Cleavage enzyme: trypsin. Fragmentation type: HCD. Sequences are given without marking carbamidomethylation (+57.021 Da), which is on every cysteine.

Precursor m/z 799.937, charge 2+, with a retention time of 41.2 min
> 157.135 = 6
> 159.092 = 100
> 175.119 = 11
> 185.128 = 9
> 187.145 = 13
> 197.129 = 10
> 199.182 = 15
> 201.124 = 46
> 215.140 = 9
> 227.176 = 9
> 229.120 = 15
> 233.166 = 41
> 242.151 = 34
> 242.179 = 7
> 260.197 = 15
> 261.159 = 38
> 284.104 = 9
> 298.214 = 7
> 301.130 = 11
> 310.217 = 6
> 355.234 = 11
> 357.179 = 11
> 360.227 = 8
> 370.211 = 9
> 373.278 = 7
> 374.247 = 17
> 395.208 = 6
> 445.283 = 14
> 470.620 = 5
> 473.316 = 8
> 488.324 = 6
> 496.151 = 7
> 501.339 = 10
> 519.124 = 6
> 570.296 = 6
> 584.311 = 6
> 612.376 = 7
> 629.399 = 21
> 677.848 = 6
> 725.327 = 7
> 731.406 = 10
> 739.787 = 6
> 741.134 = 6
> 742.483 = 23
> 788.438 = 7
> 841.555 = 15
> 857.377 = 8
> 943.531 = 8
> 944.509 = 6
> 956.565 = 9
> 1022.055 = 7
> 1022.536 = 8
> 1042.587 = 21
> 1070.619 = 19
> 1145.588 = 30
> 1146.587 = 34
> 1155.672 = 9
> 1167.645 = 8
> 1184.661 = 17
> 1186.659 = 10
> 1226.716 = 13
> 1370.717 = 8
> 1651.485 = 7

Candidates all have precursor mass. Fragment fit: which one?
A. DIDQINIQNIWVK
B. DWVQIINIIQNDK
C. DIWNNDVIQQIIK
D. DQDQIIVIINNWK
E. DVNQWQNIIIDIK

Candidate C: DIWNNDVIQQIIK. The b and y ions that match come to 2 for A, 1 for B, 12 for C, 0 for D and 2 for E.

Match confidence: high, 99%
Fragment assignments: 159.092 -> imm(W) | 201.124 -> a_2 | 229.120 -> b_2 | 260.197 -> y_2 | 355.234 -> int. QII | 370.211 -> int. IQQ | 373.278 -> y_3 | 501.339 -> y_4 | 584.311 -> y_10-NH3²⁺ | 612.376 -> y_5-NH3 | 629.399 -> y_5 | 742.483 -> y_6 | 841.555 -> y_7 | 857.377 -> b_7 | 956.565 -> y_8 | 1070.619 -> y_9 | 1167.645 -> y_10-NH3 | 1184.661 -> y_10 | 1370.717 -> y_11